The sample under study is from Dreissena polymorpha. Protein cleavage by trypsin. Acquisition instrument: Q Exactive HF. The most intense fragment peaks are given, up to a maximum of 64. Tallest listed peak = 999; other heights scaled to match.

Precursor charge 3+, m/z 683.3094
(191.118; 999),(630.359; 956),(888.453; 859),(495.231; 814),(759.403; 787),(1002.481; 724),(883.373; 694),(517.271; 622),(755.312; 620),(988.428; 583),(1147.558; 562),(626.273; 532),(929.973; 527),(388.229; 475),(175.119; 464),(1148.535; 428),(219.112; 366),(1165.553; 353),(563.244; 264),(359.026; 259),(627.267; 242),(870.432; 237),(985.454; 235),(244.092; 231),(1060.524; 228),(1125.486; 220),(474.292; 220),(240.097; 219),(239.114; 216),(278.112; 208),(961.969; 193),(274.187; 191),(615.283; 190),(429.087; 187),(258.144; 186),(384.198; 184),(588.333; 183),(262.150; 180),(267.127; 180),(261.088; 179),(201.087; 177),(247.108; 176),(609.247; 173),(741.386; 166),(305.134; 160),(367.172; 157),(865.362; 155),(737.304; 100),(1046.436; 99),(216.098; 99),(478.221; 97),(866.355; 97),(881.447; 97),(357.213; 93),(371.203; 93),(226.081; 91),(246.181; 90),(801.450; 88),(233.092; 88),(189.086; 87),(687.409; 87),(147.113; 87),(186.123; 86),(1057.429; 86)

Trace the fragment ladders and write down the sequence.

Precursor (3+) at m/z 683.3094: neutral mass 2046.906 Da.

y series, read from the C-terminus, beginning at water plus a proton (19.018):
y1 175.119: +156.101 = R
y2 274.187: +99.068 = V
y3 388.229: +114.042 = N
y4 517.271: +129.042 = E
y5 630.359: +113.088 = L/I
y6 759.403: +129.044 = E
y7 888.453: +129.050 = E
y8 1002.481: +114.028 = N
y9 1165.553: +163.072 = Y
Interval from the last y ion to the full peptide (MH+): 882.36 = a gap of unknown composition

The b ions, taken from the N-terminus, build up from a proton (1.007):
b2 239.114: +238.107 = a mass that would fit H + T
b3 367.172: +128.058 = Q
b4 495.231: +128.059 = Q
b5 626.273: +131.042 = M
b6 755.312: +129.039 = E
b7 883.373: +128.061 = Q
b8 1046.436: +163.063 = Y

Combined: [238.107 Da]QQMEQYNEELENVR. These steps give only the mass of each gap. Any L could be I.

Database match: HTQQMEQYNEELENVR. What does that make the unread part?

- HT: calculated 238.107, observed 238.107
The peptide's calculated mass is 2046.907 Da.

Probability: 99%
Fragment ions: 175.12 (y_1); 216.10 (internal NE-28); 226.08 (internal NE-18); 239.11 (b_2); 244.09 (internal NE); 261.09 (internal ME); 274.19 (y_2); 278.11 (internal YN); 367.17 (b_3); 371.20 (y_3-17); 388.23 (y_3); 495.23 (b_4); 517.27 (y_4); 609.25 (b_5-17); 626.27 (b_5); 630.36 (y_5); 737.30 (b_6-18); 741.39 (y_6-18); 755.31 (b_6); 759.40 (y_6); 865.36 (b_7-18); 866.36 (b_7-17); 870.43 (y_7-18); 883.37 (b_7); 888.45 (y_7); 985.45 (y_8-17); 1002.48 (y_8); 1046.44 (b_8); 1148.54 (y_9-17); 1165.55 (y_9)